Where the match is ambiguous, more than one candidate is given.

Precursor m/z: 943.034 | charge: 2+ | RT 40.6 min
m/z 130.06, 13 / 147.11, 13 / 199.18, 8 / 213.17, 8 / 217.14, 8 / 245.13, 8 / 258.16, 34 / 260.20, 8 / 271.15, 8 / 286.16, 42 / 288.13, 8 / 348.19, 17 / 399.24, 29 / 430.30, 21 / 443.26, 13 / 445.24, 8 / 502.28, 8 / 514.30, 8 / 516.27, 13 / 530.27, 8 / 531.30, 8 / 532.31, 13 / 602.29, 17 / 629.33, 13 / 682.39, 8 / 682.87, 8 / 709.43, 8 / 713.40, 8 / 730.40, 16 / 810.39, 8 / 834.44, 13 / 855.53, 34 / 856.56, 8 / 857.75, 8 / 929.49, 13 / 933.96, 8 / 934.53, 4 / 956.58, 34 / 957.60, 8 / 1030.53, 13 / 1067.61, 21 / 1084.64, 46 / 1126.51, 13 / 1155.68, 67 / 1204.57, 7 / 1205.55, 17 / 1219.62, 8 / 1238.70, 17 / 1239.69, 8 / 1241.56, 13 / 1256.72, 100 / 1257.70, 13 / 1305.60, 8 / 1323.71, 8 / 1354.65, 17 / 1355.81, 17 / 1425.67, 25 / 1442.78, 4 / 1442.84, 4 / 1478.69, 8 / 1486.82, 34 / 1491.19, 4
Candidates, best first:
#1 WVLMVTAQTPTNIAVIK | 0.99
Mods: none | Monoisotopic mass: 1884.0543 Da | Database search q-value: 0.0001 | Precursor neutral mass: 1884.053 Da | Order not shown by the fragments: W1-V2, P10-I13, A14-V15
Identified fragments:
y12	1256.72
y11	1155.68
y10	1084.64
b2	286.16
y8	855.53
y9	956.58
a2	258.16
y14	1486.82
b3	399.24
y4	430.30
y10-NH3	1067.61
y12-H2O	1238.70
y13	1355.81
b6	730.40
y1	147.11
b8	929.49
b9	1030.53
y2	260.20
a4	502.28
b4	530.27
y12-NH3	1239.69
p-NH3++	934.53

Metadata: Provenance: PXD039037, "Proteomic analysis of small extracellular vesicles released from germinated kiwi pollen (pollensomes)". The specimen is from Actinidia chinensis. Proteolysis was carried out with trypsin. The instrument was TripleTOF 6600.